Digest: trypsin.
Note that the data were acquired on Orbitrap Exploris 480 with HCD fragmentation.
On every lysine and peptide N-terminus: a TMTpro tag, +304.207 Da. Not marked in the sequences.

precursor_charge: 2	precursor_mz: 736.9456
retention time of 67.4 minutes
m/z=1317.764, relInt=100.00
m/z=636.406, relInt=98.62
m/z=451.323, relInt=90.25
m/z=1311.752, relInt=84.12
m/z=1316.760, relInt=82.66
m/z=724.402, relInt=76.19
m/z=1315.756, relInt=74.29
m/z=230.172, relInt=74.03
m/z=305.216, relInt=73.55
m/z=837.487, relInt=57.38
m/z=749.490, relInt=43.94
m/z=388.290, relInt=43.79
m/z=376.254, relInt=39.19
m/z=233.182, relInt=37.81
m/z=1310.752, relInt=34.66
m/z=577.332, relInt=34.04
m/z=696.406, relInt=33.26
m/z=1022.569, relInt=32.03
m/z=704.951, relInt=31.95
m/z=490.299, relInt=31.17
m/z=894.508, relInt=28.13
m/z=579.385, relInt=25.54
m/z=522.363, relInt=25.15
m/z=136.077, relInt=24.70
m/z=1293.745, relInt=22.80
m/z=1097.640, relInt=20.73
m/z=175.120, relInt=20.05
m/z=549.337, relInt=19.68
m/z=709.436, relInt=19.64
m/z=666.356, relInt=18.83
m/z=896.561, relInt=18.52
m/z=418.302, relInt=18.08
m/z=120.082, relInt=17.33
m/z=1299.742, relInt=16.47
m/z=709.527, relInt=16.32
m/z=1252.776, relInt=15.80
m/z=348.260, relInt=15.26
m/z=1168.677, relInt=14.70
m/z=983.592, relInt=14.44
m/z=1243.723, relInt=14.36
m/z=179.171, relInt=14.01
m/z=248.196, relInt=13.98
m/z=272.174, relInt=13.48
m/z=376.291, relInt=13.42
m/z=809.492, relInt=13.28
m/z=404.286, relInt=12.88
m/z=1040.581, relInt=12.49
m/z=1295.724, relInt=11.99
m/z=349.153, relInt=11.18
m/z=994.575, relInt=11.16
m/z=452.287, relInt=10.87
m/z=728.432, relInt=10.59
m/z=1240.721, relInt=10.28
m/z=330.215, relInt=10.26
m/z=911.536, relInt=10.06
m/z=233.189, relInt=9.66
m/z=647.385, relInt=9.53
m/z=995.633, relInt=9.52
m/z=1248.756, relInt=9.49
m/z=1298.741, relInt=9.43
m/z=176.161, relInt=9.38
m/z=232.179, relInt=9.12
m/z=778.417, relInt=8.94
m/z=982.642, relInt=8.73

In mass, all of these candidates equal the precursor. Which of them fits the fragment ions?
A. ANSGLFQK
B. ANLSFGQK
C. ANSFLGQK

ANSFLGQK, labeled C. Matched b and y ion counts: 10 for A, 10 for B and 14 for C.

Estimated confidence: 99%
Matched peaks: 120.082 (F immonium) | 305.216 (cleaved tag) | 348.260 (a1) | 349.153 (internal NSF) | 376.254 (b1) | 451.323 (y1) | 490.299 (b2) | 549.337 (a3) | 577.332 (b3) | 579.385 (y2) | 636.406 (y3) | 696.406 (a4) | 724.402 (b4) | 728.432 (p-NH3 2+) | 749.490 (y4) | 809.492 (a5) | 837.487 (b5) | 894.508 (b6) | 896.561 (y5) | 983.592 (y6) | 994.575 (a7) | 1022.569 (b7) | 1097.640 (y7)